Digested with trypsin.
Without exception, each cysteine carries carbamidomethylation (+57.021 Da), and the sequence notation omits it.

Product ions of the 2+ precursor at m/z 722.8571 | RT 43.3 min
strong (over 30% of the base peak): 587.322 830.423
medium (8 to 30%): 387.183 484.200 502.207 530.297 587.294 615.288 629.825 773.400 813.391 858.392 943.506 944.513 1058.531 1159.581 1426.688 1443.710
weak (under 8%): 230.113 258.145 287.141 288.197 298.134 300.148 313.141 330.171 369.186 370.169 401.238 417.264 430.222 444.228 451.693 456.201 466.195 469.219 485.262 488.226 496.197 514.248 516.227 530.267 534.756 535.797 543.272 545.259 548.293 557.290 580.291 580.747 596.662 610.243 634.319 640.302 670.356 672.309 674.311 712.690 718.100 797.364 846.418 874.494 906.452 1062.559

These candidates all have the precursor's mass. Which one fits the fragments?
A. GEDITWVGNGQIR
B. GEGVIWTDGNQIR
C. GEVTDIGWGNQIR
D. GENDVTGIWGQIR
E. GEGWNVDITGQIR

GEVTDIGWGNQIR, option C.

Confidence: 99%
Explained peaks: 258.145 is a3, 288.197 is y2, 387.183 is b4, 484.200 is b5-H2O, 502.207 is b5, 530.297 is y4, 580.291 is y10++, 587.294 is a6, 587.322 is y5, 615.288 is b6, 629.825 is y11++, 672.309 is b7, 773.400 is y6, 813.391 is y7-NH3, 830.423 is y7, 858.392 is b8, 943.506 is y8, 1058.531 is y9, 1159.581 is y10